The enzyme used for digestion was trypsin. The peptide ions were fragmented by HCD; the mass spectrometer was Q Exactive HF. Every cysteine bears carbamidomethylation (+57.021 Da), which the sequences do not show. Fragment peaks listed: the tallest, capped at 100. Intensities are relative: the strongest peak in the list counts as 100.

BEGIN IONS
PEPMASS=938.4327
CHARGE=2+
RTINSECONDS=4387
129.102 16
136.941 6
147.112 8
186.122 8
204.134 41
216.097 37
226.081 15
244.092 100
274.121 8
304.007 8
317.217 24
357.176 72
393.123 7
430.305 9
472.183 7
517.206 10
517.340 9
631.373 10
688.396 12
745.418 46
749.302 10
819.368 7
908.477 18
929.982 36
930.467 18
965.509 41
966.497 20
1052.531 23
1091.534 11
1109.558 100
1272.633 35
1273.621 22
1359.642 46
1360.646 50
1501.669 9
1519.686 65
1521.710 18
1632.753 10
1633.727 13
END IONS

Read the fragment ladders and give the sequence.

With m/z 938.4327 and charge 2+, the precursor has a neutral mass of 1874.851 Da.

y series, reading in from the C-terminus, initial value water plus a proton (19.018):
y1 147.112: +128.094 = K
y2 204.134: +57.022 = G
y3 317.217: +113.083 = L/I
y4 430.305: +113.088 = L/I
y5 517.340: +87.035 = S
y6 631.373: +114.033 = N
y7 688.396: +57.023 = G
y8 745.418: +57.022 = G
y9 908.477: +163.059 = Y
y10 965.509: +57.032 = G
y11 1052.531: +87.022 = S
y12 1109.558: +57.027 = G
y13 1272.633: +163.075 = Y
y15 1519.686: +247.053 = a gap that could be C(+57.02) + S
y16 1632.753: +113.067 = L/I
Last y ion to whole peptide (MH+): 243.11 = a gap that could be D + K, or D + Q, or E + N, or G + W

b series | from N-terminus | start H+ (1.007):
b2 244.092: +243.085 = a gap that could be D + Q, or E + N, or G + W
b3 357.176: +113.084 = L/I
b4 517.206: +160.030 = C(+57.02)

Between the cleavages of b 517.206 and y 1272.633, by the precursor mass: 87.03 = S

From these steps alone: <243.085>LCSYGSGYGGNSLLGK. L stands for leucine or isoleucine, which have the same mass.

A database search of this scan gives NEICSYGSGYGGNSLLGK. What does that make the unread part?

NE accounts for the 243.085 gap (calc. 243.086).
Peptide mass: 1874.847 Da (calculated).

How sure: 99%
Fragment annotation: y1-H2O (129.102) | y1 (147.112) | y2-H2O (186.122) | y2 (204.134) | a2 (216.097) | b2-H2O (226.081) | b2 (244.092) | int. IC (274.121) | y3 (317.217) | b3 (357.176) | y4 (430.305) | b4 (517.206) | y5 (517.340) | y6 (631.373) | y7 (688.396) | y8 (745.418) | b6-H2O (749.302) | y9 (908.477) | y10 (965.509) | y11 (1052.531) | y12-H2O (1091.534) | y12 (1109.558) | y13 (1272.633) | y14 (1359.642) | y14 iso1 (1360.646) | y15-H2O (1501.669) | y15 (1519.686) | y16 (1632.753)